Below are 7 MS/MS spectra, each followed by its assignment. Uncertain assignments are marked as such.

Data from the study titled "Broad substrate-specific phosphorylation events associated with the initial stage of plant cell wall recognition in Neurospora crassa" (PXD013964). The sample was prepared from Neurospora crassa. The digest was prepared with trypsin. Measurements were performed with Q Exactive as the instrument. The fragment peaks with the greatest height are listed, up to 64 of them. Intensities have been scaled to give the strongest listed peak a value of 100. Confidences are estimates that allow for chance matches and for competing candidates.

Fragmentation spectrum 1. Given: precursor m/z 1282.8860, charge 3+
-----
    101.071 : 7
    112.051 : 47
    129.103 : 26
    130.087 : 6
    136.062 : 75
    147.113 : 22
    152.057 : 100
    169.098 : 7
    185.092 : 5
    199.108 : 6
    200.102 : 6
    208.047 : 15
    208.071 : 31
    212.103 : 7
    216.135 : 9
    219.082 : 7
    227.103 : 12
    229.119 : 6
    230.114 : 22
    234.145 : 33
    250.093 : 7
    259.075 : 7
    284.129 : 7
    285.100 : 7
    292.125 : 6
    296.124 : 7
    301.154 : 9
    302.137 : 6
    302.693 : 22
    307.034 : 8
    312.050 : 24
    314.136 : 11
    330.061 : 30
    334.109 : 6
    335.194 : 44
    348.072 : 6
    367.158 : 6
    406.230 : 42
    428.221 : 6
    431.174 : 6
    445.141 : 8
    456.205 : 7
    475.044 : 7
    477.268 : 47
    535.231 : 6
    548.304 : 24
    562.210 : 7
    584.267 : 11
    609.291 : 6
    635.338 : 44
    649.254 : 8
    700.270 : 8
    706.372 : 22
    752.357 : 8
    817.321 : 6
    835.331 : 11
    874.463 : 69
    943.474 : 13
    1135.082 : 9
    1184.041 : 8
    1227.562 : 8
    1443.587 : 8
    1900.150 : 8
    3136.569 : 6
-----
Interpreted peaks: 101.071 -> immonium Q, 129.103 -> y1-H2O, 130.087 -> y1-NH3, 147.113 -> y1, 212.103 -> internal ASA-H2O, 216.135 -> y2-H2O, 230.114 -> internal ASA, 234.145 -> y2, 284.129 -> b3-H2O, 296.124 -> internal PES-H2O, 302.137 -> b3, 314.136 -> internal PES, 334.109 -> internal M[Oxidation]AD, 335.194 -> y3, 406.230 -> y4, 431.174 -> b4, 477.268 -> y5, 548.304 -> y6, 584.267 -> internal PESAAQ, 635.338 -> y7, 649.254 -> b6, 706.372 -> y8, 874.463 -> y10, 943.474 -> y11-H3PO4, 1227.562 -> y26-H3PO4²⁺, 1443.587 -> y15
Candidate peptides: {"SDVEM[Oxidation]ADASAAQTPAPESAAQTQQTDDAS[Phospho]PAASAAATSK picked at isotope +2": "85%"}
Elemental formula: C150H243N44O70PS | Matched intensity: 48% | Backbone bonds with an ion: 13 of 38 | Observed mass: 3845.636 Da (M+2 peak)

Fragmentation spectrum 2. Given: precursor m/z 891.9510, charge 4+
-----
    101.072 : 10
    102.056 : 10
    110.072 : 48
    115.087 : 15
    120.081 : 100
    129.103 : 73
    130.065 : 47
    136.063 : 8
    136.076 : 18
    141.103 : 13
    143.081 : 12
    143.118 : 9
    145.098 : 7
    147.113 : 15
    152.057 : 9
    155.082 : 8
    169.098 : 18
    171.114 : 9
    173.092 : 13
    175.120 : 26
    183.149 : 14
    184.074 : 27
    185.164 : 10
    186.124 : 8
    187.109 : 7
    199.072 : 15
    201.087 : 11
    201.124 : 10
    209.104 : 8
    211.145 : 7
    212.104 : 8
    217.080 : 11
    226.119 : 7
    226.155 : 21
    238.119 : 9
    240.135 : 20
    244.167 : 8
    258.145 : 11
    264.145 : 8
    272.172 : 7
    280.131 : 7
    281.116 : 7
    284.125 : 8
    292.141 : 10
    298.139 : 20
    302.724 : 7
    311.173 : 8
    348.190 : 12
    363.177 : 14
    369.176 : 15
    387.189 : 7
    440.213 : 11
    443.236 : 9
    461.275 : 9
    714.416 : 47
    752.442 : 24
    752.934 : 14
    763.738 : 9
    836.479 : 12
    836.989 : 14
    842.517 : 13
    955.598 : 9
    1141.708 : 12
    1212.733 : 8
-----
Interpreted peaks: 102.056 -> a1, 110.072 -> immonium H, 129.103 -> y1-H2O, 147.113 -> y1, 186.124 -> y2-H2O, 187.109 -> y2-NH3, 199.072 -> b2-H2O, 217.080 -> b2, 226.119 -> internal APG, 240.135 -> internal SVA-H2O, 258.145 -> internal SVA, 292.141 -> internal PGH, 298.139 -> b3-H2O, 348.190 -> y4, 363.177 -> internal APGH, 369.176 -> b4-H2O, 387.189 -> b4, 440.213 -> b5-H2O, 461.275 -> y5, 714.416 -> y8, 752.442 -> y16²⁺, 836.479 -> y18²⁺, 842.517 -> y9, 955.598 -> y10, 1141.708 -> y12, 1212.733 -> y13
Candidate peptides: {"ESVAAEKPKS[Phospho]PAPGHASS[Phospho]PAPGHASVIKPGVLGSGK picked at isotope +2": "65%", "ESVAAEKPKS[Phospho]PAPGHAS[Phospho]SPAPGHASVIKPGVLGSGK picked at isotope +2": "15%", "ESVAAEKPKSPAPGHAS[Phospho]S[Phospho]PAPGHASVIKPGVLGSGK picked at isotope +2": "5%"}
Localization is not certain.
Observed mass: 3563.775 Da (M+2 peak)

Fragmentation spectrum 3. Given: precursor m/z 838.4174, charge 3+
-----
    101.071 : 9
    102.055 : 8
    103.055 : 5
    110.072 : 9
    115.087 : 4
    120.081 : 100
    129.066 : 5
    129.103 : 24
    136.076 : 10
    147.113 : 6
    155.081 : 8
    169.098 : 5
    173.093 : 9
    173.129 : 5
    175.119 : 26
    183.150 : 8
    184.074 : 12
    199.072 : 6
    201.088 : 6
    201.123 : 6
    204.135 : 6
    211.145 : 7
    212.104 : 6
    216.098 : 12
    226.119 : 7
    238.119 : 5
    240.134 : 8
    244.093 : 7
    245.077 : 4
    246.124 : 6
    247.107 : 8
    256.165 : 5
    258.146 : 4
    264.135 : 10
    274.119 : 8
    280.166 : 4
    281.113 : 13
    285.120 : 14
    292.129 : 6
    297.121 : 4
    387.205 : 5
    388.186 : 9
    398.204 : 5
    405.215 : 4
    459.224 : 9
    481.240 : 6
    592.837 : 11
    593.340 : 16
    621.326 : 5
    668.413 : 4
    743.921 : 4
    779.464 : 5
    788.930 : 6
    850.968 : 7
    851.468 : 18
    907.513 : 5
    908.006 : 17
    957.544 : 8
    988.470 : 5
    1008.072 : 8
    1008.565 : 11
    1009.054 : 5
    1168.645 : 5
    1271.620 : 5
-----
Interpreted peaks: 101.071 -> a1, 129.103 -> y1-H2O, 136.076 -> immonium Y, 147.113 -> y1, 173.093 -> y4-NH3²⁺, 204.135 -> y2, 264.135 -> a2, 274.119 -> b2-H2O, 292.129 -> b2, 387.205 -> b3-H2O, 388.186 -> b3-NH3, 405.215 -> b3, 459.224 -> b4-NH3, 621.326 -> y7, 988.470 -> b19-NH3²⁺
Candidate peptides: {"QYLAALATGLARPVS[Phospho]PSDTGTGTGK picked at isotope +1": "45%", "QYLAALATGLARPVSPS[Phospho]DTGTGTGK picked at isotope +1": "10%"}
Localization is not certain.
Observed mass: 2512.230 Da (M+1 peak)

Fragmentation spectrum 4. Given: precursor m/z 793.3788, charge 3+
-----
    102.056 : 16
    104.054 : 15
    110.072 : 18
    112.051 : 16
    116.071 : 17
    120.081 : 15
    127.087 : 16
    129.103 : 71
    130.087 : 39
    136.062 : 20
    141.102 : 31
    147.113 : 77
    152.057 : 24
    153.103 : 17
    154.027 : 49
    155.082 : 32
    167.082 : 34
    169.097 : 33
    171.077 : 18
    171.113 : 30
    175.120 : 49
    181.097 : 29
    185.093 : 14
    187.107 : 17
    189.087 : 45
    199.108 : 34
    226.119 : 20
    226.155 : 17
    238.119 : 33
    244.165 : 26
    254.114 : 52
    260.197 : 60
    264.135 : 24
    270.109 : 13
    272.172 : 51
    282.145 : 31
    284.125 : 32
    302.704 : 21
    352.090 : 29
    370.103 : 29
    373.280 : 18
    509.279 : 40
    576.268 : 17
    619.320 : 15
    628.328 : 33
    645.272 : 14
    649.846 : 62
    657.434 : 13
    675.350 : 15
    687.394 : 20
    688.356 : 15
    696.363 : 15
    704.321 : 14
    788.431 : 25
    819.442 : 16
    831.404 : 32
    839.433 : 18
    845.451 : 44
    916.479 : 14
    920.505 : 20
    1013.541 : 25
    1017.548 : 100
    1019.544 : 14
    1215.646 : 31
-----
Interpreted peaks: 102.056 -> immonium E, 175.120 -> y1, 199.108 -> b2-NH3, 272.172 -> y2, 645.272 -> b12-H2O²⁺, 788.431 -> y7, 839.433 -> b8-H3PO4, 845.451 -> y8, 916.479 -> y9, 1013.541 -> y10
Candidate peptides: {"KSPSQES[Phospho]LPADSGPAGTSLQSPR picked at isotope +1": "40%", "KS[Phospho]PSQESLPADSGPAGTSLQSPR picked at isotope +1": "25%", "KSPS[Phospho]QESLPADSGPAGTSLQSPR picked at isotope +1": "15%", "KSPSQESLPADS[Phospho]GPAGTSLQSPR picked at isotope +1": "5%"}
Localization is not certain.
Observed mass: 2377.115 Da (M+1 peak)

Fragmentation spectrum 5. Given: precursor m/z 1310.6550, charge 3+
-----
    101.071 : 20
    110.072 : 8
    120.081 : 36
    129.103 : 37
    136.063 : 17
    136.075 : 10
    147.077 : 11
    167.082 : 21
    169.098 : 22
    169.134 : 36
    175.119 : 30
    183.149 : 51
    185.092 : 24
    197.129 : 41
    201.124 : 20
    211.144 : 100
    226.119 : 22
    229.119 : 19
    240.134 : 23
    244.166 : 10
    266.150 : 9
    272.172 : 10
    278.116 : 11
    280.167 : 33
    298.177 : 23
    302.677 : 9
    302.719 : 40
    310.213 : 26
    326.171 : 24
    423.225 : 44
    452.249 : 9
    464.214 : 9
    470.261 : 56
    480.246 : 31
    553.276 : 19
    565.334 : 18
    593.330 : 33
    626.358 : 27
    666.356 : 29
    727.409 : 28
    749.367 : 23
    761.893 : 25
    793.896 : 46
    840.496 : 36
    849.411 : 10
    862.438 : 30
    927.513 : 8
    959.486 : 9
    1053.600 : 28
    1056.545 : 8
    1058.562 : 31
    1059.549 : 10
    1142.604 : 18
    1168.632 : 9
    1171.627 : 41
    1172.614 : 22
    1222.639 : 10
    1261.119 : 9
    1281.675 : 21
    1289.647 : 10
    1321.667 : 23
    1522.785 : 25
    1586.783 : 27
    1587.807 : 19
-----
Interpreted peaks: 129.103 -> y1-H2O, 136.075 -> immonium Y, 183.149 -> a2, 211.144 -> b2, 280.167 -> internal PSI-H2O, 298.177 -> internal PSI, 310.213 -> b3, 326.171 -> internal PID, 423.225 -> internal PPID, 452.249 -> y4-H2O, 470.261 -> y4, 480.246 -> internal PPIDG, 593.330 -> internal PPIDGI, 626.358 -> y5, 727.409 -> y6, 761.893 -> y14-CH4SO²⁺, 793.896 -> y14²⁺, 840.496 -> y7, 849.411 -> y15-H2O²⁺, 1053.600 -> y9, 1168.632 -> y10, 1171.627 -> b11, 1522.785 -> y14-CH4SO, 1586.783 -> y14
Candidate peptides: {"IPVPSIYSSNLPPIDGISS[Phospho]PVEPSSM[Oxidation]DNVLTRPPEK picked at isotope +1": "70%", "IPVPSIYSSNLPPIDGIS[Phospho]SPVEPSSM[Oxidation]DNVLTRPPEK picked at isotope +1": "20%"}
Localization is not certain.
Observed mass: 3928.943 Da (M+1 peak)

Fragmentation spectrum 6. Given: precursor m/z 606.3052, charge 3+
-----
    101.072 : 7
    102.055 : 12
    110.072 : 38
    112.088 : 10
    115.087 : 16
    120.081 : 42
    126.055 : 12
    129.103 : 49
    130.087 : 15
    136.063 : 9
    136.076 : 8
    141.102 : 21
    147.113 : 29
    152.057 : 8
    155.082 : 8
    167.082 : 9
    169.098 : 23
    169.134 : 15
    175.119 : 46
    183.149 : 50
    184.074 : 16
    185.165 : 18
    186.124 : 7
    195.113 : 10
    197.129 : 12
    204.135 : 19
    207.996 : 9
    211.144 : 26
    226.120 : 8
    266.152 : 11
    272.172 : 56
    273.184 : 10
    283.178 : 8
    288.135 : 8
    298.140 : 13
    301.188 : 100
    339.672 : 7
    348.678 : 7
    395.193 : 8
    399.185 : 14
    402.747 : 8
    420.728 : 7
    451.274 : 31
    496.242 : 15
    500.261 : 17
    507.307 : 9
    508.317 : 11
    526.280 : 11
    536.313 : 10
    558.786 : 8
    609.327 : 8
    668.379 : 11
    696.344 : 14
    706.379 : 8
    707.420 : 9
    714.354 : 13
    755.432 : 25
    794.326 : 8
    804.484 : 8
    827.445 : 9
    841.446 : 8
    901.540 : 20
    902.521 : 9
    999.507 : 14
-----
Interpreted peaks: 101.072 -> immonium Q, 112.088 -> immonium R-NH3, 120.081 -> immonium F, 129.103 -> y1-H2O, 130.087 -> y1-NH3, 147.113 -> y1, 186.124 -> y2-H2O, 204.135 -> y2, 283.178 -> y3-H2O, 301.188 -> y3, 526.280 -> b5-H3PO4, 714.354 -> b7-H3PO4, 794.326 -> b7-H2O, 827.445 -> b8-H3PO4
Candidate peptides: {"TRQGT[Phospho]STLVGTFSVPGK picked at isotope +1": "25%", "TRQGTS[Phospho]TLVGTFSVPGK picked at isotope +1": "20%", "TRQGTST[Phospho]LVGTFSVPGK picked at isotope +1": "20%", "T[Phospho]RQGTSTLVGTFSVPGK picked at isotope +1": "15%"}
Localization is not certain.
Observed mass: 1815.894 Da (M+1 peak)

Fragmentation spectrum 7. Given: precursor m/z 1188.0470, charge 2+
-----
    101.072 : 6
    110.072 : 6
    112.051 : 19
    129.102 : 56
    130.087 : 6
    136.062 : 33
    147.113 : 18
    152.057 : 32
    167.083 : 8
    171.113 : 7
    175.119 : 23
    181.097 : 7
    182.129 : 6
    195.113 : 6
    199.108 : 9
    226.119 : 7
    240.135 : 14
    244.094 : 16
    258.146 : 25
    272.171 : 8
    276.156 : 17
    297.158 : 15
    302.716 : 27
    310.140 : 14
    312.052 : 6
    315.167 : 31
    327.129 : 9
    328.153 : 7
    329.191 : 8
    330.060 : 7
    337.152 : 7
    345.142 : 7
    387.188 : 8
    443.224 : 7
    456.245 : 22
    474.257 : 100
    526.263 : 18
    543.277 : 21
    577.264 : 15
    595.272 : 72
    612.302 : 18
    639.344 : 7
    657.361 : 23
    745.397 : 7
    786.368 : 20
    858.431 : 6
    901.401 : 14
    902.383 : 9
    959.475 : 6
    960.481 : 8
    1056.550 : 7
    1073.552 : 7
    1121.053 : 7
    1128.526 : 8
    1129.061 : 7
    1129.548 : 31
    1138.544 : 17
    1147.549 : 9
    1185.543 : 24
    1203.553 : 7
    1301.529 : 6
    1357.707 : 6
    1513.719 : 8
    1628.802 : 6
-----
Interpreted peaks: 101.072 -> immonium Q, 129.102 -> y1-H2O, 130.087 -> y1-NH3, 147.113 -> y1, 182.129 -> b2-H2O, 258.146 -> y2-H2O, 276.156 -> y2, 297.158 -> b3-H2O, 310.140 -> internal PTE-H2O, 315.167 -> b3, 327.129 -> internal DQT-H2O, 328.153 -> internal PTE, 345.142 -> internal DQT, 443.224 -> b4, 456.245 -> y4-H2O, 474.257 -> y4, 526.263 -> b5-H2O, 543.277 -> y5-H3PO4, 639.344 -> b6-H2O, 657.361 -> b6, 858.431 -> b8, 959.475 -> b9, 960.481 -> b9 iso1, 1203.553 -> y13-H3PO4, 1301.529 -> y13
Candidate peptides: {"KADQTLSNTLGGAVDSSSS[Phospho]PTEK picked at isotope +2": "80%", "KADQTLSNTLGGAVDS[Phospho]SSSPTEK picked at isotope +2": "5%"}
Localization is not certain.
Observed mass: 2374.079 Da (M+2 peak)